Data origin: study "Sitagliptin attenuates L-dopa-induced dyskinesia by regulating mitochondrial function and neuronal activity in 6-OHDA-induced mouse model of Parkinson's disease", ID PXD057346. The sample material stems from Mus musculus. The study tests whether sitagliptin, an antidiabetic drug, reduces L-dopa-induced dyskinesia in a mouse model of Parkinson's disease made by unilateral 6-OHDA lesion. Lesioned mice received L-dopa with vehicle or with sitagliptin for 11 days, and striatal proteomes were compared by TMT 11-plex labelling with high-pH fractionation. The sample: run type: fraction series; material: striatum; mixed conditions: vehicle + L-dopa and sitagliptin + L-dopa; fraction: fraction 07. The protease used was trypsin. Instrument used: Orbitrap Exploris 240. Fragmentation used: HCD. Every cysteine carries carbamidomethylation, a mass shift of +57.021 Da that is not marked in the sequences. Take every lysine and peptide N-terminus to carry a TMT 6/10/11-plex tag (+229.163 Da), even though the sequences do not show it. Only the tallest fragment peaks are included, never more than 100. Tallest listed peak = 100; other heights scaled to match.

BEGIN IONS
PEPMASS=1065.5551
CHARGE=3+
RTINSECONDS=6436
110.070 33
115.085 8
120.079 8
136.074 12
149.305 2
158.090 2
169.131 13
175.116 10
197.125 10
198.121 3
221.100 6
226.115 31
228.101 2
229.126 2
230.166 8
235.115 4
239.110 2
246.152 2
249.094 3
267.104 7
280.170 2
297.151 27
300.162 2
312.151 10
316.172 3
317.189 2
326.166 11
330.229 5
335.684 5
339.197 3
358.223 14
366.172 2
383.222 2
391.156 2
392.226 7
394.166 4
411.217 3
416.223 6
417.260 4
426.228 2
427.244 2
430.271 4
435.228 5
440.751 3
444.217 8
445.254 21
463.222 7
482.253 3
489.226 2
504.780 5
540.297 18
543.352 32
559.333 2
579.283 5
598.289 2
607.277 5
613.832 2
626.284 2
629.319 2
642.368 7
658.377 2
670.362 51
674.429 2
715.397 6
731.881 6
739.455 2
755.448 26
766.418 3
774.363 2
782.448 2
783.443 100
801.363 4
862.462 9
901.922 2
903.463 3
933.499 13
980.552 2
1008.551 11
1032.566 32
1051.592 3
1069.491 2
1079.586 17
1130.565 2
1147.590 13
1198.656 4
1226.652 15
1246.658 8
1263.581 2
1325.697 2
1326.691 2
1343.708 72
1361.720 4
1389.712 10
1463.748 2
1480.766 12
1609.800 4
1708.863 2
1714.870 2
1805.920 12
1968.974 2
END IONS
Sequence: QSPQLPQAFYPVEHPVDVAFGDILAAR, 99%
PTMs: only the fixed ones
Explained intensity: 88%
Cleavages seen: 24 of 26
Protein match: Peptidyl-glycine alpha-amidating monooxygenase (Pam, P97467)
Location: 265-291
Annotated peaks: 110.070 imm. H, 120.079 imm. F, 136.074 imm. Y, 158.090 y1-NH3, 169.131 int PV-CO, 175.116 y1, 197.125 int PV, 198.121 int PQ-CO, 226.115 int PQ, 229.126 y2-NH3, 230.166 cleaved tag, 235.115 int HP, 239.110 int EH-CO, 246.152 y2, 249.094 int EH-H2O, 267.104 int EH, 297.151 int PQA, 300.162 y3-NH3, 312.151 int PVD, 317.189 y3, 326.166 int PVE, 330.229 a1, 339.197 int PQL, 358.223 b1, 366.172 int VEH, 391.156 int AFGD, 411.217 int PVDV, 417.260 a2, 426.228 int SPQL, 427.244 b2-H2O, 430.271 y4, 444.217 int PQAF, 445.254 b2, 463.222 int PVEH, 482.253 int PVDVA, 489.226 int YPVE, 543.352 y5, 607.277 int PQAFY, 629.319 int PVDVAF, 642.368 a4, 658.377 y6, 670.362 b4, 715.397 y7, 731.881 y14-H2O^2+, 755.448 a5, 766.418 b5-NH3, 783.443 b5, 862.462 y8, 903.463 y17^2+, 933.499 y9, 980.552 a7, 1008.551 b7, 1032.566 y10, 1051.592 a8, 1079.586 b8, 1130.565 y11-NH3, 1147.590 y11, 1198.656 a9, 1226.652 b9, 1246.658 y12, 1325.697 y13-H2O, 1326.691 y13-NH3, 1343.708 y13, 1361.720 a10, 1389.712 b10, 1463.748 y14-NH3, 1480.766 y14, 1609.800 y15, 1708.863 y16, 1714.870 b13, 1805.920 y17, 1968.974 y18